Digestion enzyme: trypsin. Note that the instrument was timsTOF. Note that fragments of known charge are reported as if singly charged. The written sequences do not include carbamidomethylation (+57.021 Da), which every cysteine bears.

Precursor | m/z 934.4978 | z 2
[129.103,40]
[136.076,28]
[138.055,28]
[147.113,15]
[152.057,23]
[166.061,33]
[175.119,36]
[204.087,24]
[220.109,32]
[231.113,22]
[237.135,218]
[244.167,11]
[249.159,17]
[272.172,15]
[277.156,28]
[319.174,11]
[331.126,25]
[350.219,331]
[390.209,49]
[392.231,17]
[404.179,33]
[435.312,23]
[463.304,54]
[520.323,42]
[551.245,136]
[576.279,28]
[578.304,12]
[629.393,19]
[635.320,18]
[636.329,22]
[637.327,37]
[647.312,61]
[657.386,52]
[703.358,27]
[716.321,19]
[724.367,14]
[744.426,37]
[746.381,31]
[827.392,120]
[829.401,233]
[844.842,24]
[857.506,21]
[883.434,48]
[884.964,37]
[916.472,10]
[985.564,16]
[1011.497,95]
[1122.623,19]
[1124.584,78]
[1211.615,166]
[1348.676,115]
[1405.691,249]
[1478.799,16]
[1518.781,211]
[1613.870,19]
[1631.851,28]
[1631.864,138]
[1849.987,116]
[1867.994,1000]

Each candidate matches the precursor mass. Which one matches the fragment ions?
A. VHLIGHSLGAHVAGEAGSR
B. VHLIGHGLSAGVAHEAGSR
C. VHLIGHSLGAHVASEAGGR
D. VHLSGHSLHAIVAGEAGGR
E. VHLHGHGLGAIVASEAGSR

VHLIGHSLGAHVAGEAGSR, listed as A.

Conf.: confident
Assigned peaks: [(1867.994, "precursor"), (350.219, "b3"), (1405.691, "y15"), (237.135, "b2"), (1518.781, "y16"), (1211.615, "y13"), (1631.864, "y17"), (1348.676, "y14"), (1011.497, "y11"), (1124.584, "y12"), (647.312, "y7"), (463.304, "b4"), (657.386, "b6"), (390.209, "y4"), (883.434, "y9"), (520.323, "b5"), (744.426, "b7"), (884.964, "y18²⁺"), (175.119, "y1"), (746.381, "y8"), (576.279, "y6"), (703.358, "y15²⁺"), (435.312, "a4"), (857.506, "b8"), (1122.623, "b11"), (1613.870, "y17-H2O"), (629.393, "a6"), (1478.799, "b15"), (985.564, "b10"), (319.174, "y3")]